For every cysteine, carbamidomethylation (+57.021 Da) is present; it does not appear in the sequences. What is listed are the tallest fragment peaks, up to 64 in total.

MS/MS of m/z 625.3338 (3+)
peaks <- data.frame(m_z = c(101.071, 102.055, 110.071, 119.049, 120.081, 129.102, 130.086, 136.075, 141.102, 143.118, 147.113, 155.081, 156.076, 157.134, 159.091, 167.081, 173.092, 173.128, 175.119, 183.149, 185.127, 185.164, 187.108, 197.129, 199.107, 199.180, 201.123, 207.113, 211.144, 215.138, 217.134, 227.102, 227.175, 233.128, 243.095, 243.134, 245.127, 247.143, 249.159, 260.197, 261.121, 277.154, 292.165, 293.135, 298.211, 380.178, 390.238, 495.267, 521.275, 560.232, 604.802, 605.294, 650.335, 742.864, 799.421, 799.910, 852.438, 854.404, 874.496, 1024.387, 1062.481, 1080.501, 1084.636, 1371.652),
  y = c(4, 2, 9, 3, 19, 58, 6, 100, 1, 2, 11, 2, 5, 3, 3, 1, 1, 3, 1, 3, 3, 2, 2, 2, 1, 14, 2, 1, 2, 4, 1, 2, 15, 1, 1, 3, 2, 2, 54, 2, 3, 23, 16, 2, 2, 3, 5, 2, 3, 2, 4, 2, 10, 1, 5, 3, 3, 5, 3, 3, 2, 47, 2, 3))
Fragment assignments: [(102.055, "imm E"), (120.081, "imm F"), (129.102, "y1-H2O"), (130.086, "y1-NH3"), (136.075, "imm Y"), (147.113, "y1"), (197.129, "internal TL-H2O"), (199.107, "internal PE-CO"), (199.180, "internal LL-CO"), (215.138, "internal TL"), (227.102, "internal PE"), (227.175, "internal LL"), (249.159, "a2"), (260.197, "y2"), (277.154, "b2"), (292.165, "internal YK"), (390.238, "b3"), (521.275, "y4"), (560.232, "internal PEGFE"), (604.802, "y10²⁺"), (799.421, "y13²⁺"), (854.404, "y7"), (1080.501, "y9"), (1371.652, "y11")]
Proposed peptide: YLLLYKPEGFECTLK (confidence 90%)
Monoisotopic mass: 1872.9696 Da
Matched intensity: 79%
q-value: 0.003

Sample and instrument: Proteolytic enzyme: trypsin. Instrument = Q Exactive. Where isotope peaks gave a fragment's charge, it was converted to its singly charged m/z.